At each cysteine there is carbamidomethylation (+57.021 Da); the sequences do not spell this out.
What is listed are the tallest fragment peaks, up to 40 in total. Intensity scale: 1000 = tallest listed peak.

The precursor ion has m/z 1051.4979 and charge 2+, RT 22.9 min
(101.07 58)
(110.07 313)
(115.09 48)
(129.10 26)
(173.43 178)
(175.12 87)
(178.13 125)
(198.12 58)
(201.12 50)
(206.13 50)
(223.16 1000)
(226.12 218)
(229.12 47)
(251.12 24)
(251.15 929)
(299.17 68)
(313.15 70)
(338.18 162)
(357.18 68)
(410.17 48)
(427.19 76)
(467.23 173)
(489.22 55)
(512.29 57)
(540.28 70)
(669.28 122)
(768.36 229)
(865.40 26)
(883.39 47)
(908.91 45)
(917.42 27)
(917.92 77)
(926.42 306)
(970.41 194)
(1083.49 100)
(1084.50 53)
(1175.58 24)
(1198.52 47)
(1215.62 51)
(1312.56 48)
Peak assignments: 175.12: y1, 338.18: y2, 467.23: y3, 669.28: y5, 768.36: y6, 883.39: y7, 970.41: y8, 1083.49: y9, 1198.52: y10, 1312.56: y11, 926.42: y16++, 251.15: b2, 917.42: y16-H2O++, 917.92: y16-NH3++, 223.16: a2, 198.12: internal PQ-CO, 201.12: internal IS, 226.12: internal PQ, 229.12: internal DI, 313.15: internal PQS, 427.19: internal PQSN, 540.28: internal PQSNL, 101.07: imm(Q), 110.07: imm(H)
Call: HLPQSNLNDISDVSDEYR, 99%
Order not fixed by the main ion series: H1-L2, P3-L7, S14-D15

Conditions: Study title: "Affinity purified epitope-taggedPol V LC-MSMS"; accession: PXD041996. The sample derives from Arabidopsis thaliana. Sample conditions: strain: T87 cell line; material: cultured cells; genotype: stably expressing 3xFLAG-10xHis-NRPE1 and GFP; extract: anti-FLAG affinity purified Pol V complex; medium: JPL3 medium. Digestion of the proteins employed trypsin. Instrument = Q Exactive; fragmentation = HCD.